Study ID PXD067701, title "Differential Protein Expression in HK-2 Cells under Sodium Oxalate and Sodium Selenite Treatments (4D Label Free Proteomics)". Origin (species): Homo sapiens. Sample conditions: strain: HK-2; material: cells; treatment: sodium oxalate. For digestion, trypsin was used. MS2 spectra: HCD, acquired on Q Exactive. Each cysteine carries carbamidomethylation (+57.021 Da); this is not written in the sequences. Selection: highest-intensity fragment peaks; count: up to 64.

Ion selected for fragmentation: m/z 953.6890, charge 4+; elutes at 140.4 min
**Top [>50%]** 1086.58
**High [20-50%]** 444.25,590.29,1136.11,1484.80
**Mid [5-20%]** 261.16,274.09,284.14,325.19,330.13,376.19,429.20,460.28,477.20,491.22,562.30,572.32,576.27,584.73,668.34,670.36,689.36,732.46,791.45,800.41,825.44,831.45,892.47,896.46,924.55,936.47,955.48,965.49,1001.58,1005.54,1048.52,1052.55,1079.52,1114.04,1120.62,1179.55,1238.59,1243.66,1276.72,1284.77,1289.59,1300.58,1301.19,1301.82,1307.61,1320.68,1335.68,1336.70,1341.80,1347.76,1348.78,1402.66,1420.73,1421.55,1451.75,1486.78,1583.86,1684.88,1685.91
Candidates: {"SAPNYCGEFDNAGAMMSVDETLMCSFQILKPAEK": 0.60, "anything else": 0.40}
Measured neutral mass: 3810.727 Da
Peaks accounted for:
y4+	444.25
y11+	1320.68
y12+	1451.75
y16++	955.48
y18++	1048.52
y19++	1114.04
y20++	1179.55
y10-NH3++	572.32